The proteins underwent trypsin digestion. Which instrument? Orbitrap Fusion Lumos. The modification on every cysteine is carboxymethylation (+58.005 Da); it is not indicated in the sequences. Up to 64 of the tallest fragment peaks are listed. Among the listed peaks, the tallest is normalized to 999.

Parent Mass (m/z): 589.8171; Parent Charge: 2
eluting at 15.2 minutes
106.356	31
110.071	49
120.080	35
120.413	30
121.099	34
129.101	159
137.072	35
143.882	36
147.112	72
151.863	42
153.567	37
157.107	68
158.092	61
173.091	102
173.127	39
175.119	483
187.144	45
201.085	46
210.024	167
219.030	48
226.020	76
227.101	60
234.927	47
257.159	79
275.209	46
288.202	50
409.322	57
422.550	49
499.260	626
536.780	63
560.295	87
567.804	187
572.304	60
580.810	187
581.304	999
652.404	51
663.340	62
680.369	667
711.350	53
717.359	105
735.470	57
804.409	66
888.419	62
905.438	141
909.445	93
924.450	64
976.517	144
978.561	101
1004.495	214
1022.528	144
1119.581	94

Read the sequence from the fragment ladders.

For the precursor at m/z 589.8171 in charge state 2+, the neutral mass is 1177.620 Da.

Reading the y ions from the C-terminus, with water plus a proton (19.018) as the start:
y1 175.119: +156.101 = R
y? 680.369: +505.250 = an unassigned stretch
y? 909.445: +229.076 = tentatively D + N, order unknown
y? 1022.528: +113.083 = L/I
From the last y ion up to MH+: 156.10 = R

The b series is read from the N-terminus and starts from a proton (1.007):
b? 499.260: +498.253 = an unassigned stretch
b? 717.359: +218.099 = tentatively A + F, order unknown
b? 804.409: +87.050 = S
b? 905.438: +101.029 = T
Delta mass, final b ion to full peptide (MH+ minus water): 255.18 = tentatively R + V, order unknown

b 905.438 plus y 175.119 differs from the neutral mass plus two protons by 99.08 = V

That gives RL[229.076 Da][218.099 Da]STVR; these steps do not settle the rest. Mass does not tell L from I, so L stands for either.

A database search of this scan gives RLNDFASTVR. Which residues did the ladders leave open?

229.076: ND, 229.070 by calculation
218.099: FA, 218.106 by calculation
Calculated mass 1177.620 Da; observed 1177.620 Da.

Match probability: 99%
Annotated peaks:
* 581.304 = p-NH3++
* 680.369 = y6
* 499.260 = b4
* 175.119 = y1
* 580.810 = p-H2O++
* 1022.528 = y9
* 905.438 = b8
* 717.359 = b6
* 909.445 = y8
* 257.159 = y2-NH3
* 157.107 = y1-H2O
* 804.409 = b7
* 888.419 = b8-NH3
* 663.340 = y6-NH3
* 158.092 = y1-NH3
* 120.080 = immonium F